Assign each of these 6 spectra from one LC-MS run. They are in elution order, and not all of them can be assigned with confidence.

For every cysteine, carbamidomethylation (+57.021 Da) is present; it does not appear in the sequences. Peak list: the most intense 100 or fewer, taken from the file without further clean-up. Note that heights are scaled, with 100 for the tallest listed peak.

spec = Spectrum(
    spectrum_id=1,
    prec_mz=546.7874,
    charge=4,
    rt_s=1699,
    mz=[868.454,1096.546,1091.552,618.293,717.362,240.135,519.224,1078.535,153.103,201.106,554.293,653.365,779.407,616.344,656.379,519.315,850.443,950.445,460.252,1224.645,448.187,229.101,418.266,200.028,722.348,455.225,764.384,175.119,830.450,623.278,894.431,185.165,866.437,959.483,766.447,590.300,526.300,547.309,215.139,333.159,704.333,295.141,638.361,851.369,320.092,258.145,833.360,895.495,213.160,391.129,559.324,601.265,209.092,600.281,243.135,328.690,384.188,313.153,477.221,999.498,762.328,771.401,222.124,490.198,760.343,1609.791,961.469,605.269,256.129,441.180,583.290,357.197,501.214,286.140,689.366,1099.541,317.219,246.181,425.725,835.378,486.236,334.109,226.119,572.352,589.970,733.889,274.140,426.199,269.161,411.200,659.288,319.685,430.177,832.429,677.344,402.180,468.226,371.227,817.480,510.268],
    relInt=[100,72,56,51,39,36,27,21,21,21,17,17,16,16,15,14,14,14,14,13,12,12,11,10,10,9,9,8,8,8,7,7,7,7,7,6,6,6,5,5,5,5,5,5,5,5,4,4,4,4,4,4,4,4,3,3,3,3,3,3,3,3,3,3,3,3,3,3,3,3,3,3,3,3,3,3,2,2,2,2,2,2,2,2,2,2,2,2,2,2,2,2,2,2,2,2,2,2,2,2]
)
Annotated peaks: no ion series assigned
Putative peptide: no confident match
Several fragments fit a peptide of similar m/z: KGM(ox)DAVVIEKPMPDHTTAVK, 4+, precursor 546.54. Ions: y2+ at 246.181; y3+ at 317.219; b3+ at 333.159; y4+ at 418.266; b4+ at 448.187; b5+ at 519.224; y5+ at 519.315; b6+ at 618.293; b7+ at 717.362; y7+ at 771.401; b8+ at 830.450; y8+ at 868.454; b9+ at 959.483; y9+ at 999.498; y10+ at 1096.546; y11+ at 1224.645

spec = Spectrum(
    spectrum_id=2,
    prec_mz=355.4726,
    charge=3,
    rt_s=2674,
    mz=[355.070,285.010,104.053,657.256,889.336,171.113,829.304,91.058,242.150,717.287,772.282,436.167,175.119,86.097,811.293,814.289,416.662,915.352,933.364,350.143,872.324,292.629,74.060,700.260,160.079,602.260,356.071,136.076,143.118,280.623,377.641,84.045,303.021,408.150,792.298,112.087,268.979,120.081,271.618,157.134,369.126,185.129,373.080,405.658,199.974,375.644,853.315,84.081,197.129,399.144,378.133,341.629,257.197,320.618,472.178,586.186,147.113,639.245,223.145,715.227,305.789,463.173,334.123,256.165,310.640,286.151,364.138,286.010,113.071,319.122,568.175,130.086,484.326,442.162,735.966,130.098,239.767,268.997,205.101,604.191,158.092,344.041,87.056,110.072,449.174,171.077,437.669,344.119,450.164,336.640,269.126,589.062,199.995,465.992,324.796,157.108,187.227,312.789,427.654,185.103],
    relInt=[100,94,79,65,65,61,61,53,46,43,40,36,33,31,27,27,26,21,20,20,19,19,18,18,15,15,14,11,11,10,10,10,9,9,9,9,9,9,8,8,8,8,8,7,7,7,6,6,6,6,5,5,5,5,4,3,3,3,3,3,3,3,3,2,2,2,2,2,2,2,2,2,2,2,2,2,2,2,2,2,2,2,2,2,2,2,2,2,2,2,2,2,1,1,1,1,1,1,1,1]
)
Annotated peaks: no ion series assigned
Putative peptide: none found

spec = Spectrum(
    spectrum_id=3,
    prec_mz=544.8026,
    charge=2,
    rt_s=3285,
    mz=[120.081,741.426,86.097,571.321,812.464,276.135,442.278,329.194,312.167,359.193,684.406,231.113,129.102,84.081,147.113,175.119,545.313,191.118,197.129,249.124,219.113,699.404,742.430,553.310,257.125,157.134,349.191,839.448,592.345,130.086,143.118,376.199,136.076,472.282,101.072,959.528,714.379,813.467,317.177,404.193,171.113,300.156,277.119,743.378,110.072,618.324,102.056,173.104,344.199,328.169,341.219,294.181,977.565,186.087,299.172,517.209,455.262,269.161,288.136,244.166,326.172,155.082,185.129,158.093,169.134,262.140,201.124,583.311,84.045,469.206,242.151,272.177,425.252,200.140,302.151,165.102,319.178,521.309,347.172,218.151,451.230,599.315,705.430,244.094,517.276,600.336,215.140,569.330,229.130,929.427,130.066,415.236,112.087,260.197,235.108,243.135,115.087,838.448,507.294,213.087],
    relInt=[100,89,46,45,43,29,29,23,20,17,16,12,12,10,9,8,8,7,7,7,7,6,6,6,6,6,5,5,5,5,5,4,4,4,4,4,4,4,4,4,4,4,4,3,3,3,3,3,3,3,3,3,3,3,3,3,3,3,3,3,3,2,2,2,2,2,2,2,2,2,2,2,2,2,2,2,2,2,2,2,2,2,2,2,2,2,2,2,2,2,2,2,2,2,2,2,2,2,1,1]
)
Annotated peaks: Imm-E-H2O at 84.045; Imm-K-NH3 at 84.081; Imm-L/I at 86.097; Imm-Q at 101.072; a1+ at 102.056; Imm-F at 120.081; y1-H2O+ at 129.102; y1-NH3+ at 130.086; y1+ at 147.113; a2+ at 249.124; y2+ at 262.140; b2+ at 277.119; internal LPD at 326.172; internal LVQ at 341.219; y3+ at 359.193; y4+ at 472.282; y5-NH3+ at 583.311; b5-H2O+ at 599.315; y5+ at 600.336; y6+ at 699.404
Putative peptide: EFLVQLPDK - 95%
Formula: C51H81N11O15 | Mass error: -0.7 ppm | Bonds covered: 7 of 8 | Residues whose order the peaks leave open: E1-F2

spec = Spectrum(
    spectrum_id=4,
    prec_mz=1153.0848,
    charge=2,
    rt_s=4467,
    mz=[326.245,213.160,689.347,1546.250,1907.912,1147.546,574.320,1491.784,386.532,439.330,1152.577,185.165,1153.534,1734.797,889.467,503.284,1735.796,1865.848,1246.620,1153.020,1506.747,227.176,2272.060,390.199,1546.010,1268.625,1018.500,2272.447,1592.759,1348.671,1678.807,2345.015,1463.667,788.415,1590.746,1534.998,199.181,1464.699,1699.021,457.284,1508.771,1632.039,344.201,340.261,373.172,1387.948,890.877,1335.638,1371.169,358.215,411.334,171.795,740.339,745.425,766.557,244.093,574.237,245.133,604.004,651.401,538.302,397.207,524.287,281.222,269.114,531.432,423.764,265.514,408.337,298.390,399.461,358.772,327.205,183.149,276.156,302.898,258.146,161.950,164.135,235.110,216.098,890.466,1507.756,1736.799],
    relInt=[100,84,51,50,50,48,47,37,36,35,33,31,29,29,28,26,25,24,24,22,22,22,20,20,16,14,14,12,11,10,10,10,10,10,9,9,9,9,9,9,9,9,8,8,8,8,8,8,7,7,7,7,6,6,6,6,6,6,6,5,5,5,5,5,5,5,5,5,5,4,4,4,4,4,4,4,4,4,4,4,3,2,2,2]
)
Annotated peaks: no ion series assigned
Putative peptide: unassigned
Several fragments fit a peptide of similar m/z: VIILMGSGADTVEETVDALNEK, 2+, precursor 1152.59. Ions: b2+ at 213.160; y2+ at 276.156; b3+ at 326.245; y3+ at 390.199; b4+ at 439.330; y4+ at 503.284; y5+ at 574.320; y6+ at 689.347; y7+ at 788.415; y8+ at 889.467; y9+ at 1018.500; y10+ at 1147.546; y11+ at 1246.620; y15+ at 1590.746; y17+ at 1734.797; y18+ at 1865.848

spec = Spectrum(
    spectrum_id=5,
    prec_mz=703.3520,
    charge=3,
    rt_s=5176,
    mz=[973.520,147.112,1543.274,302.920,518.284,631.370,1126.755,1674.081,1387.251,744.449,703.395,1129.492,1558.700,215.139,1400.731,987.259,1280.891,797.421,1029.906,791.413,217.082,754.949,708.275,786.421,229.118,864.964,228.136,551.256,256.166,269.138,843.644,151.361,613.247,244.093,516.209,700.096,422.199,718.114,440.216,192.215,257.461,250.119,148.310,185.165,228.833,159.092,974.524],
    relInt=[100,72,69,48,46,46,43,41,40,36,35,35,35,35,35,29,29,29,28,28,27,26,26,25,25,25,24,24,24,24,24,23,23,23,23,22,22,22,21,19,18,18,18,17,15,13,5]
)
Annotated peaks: y1+ at 147.112; b2+ at 217.082; y4+ at 518.284; y5+ at 631.370; y6+ at 744.449; y15++ at 864.964; y8+ at 973.520; y8+ M+1 at 974.524
Putative peptide: TDYNIGEQTINDIIEELK - 90%
Formula: C91H146N22O35 | Mass error: +1.0 ppm | Bonds covered: 7 of 17 | Residues whose order the peaks leave open: T1-D2, N4-I10, N11-D12, E15-L17

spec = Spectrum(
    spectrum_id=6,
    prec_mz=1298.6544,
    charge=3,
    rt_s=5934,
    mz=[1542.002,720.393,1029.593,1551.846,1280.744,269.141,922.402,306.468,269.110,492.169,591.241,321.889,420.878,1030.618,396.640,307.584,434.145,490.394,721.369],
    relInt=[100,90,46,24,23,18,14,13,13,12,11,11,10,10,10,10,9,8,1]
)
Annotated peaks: no ion series assigned
Putative peptide: no reliable match

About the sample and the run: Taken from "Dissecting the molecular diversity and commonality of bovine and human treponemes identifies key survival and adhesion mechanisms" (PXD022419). Sample details: organism: Treponema phagedenis; material: cell pellet. Peptides were generated by digestion with trypsin. The peptides were measured on Q Exactive.